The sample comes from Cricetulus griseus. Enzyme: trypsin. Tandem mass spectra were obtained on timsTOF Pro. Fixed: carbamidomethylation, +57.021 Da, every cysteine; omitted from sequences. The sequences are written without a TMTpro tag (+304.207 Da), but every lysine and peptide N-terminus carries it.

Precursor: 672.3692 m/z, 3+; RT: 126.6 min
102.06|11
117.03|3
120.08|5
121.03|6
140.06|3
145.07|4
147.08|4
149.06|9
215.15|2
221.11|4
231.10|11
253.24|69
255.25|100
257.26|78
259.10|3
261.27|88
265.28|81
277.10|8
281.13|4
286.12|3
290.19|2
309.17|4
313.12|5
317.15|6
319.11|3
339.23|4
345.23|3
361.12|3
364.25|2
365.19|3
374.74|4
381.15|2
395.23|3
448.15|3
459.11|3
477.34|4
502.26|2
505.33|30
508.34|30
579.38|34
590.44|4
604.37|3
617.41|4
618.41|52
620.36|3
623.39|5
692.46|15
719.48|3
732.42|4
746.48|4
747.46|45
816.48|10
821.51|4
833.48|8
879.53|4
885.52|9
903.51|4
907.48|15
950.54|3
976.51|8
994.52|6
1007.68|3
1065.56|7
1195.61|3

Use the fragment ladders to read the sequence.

From precursor m/z 672.3692 and charge 3+, the neutral mass comes to 2014.086 Da.

We read the y series from the C-terminus, starting from water plus a proton (19.018):
y2 508.34: +489.32 = a gap that may be G + K(+304.21) (this step gives no order)
y3 579.38: +71.04 = A
y4 692.46: +113.08 = L/I
y5 821.51: +129.05 = E
y6 950.54: +129.03 = E
From the final y ion to the whole peptide (MH+): 1064.55 = a stretch of undetermined residues

The b series is read from the N-terminus and starts from a proton (1.007):
b2 505.33: +504.32 = a gap that may be L/I + S, or T + V, after taking off the terminal +304.21 (this step gives no order)
b3 618.41: +113.08 = L/I
b4 747.46: +129.05 = E
b5 907.48: +160.02 = C(+57.02)
b6 994.52: +87.04 = S
b7 1065.56: +71.04 = A

From these steps alone: <gap 504.32>LECSAEELA<gap 489.32>. L is written for L/I.

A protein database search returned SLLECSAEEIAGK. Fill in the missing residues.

Gap 504.32 -> (tmtpro)-SL (504.323)
Gap 489.32 -> GK(tmtpro) (489.324)
Calculated mass 2014.090 Da; observed 2014.086 Da.

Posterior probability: 99%
Peak assignments: {"immonium E": 102.06, "y3²⁺": 290.19, "internal-CSA": 319.11, "a1": 364.25, "a2": 477.34, "b2": 505.33, "y2": 508.34, "y3": 579.38, "b3": 618.41, "y4": 692.46, "b4": 747.46, "y5": 821.51, "b5": 907.48, "y6": 950.54, "b6-H2O": 976.51, "b6": 994.52, "b7": 1065.56}